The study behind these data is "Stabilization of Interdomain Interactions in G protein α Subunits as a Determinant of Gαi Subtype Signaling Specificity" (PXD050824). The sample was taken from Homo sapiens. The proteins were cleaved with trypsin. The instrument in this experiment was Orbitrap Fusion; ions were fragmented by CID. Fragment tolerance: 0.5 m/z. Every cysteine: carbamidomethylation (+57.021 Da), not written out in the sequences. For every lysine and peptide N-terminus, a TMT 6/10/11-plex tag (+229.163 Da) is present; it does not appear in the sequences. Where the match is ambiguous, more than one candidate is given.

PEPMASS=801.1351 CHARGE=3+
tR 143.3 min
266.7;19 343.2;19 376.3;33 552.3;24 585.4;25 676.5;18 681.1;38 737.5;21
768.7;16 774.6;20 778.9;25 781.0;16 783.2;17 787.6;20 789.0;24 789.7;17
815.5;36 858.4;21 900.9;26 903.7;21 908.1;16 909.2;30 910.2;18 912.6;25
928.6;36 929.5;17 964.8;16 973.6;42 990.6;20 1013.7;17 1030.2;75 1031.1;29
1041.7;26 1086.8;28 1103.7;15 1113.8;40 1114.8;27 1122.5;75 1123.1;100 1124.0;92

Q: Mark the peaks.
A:
m/z 1030.2: y15 2+
m/z 973.6: y14 2+
m/z 681.1: y9 2+
m/z 928.6: b6
m/z 815.5: b5
m/z 909.2: y13 2+
m/z 1041.7: b7
m/z 585.4: b3 or b8 2+
m/z 552.3: y7 2+
m/z 903.7: y5
m/z 858.4: y12 2+
m/z 737.5: y10 2+
m/z 990.6: y6
m/z 774.6: y4
m/z 343.2: b1
m/z 266.7: y2 2+
m/z 929.5: b6 iso1
m/z 1013.7: a7
m/z 964.8: y14-H2O 2+
m/z 1103.7: y7

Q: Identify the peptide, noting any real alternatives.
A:
* LLETELLQEISEIEKR | firm, 99%

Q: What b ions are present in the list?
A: b1, b5, b6 and b7.

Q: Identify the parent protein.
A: E3 ubiquitin-protein ligase DTX3L (DTX3L, Q8TDB6), residues 387 to 402.

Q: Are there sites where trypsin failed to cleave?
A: 1: after K15.

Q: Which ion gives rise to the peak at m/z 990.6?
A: m/z: 990.6 | Ion: y6 | Description: the last 6 residues (SEIEKR), charge 1+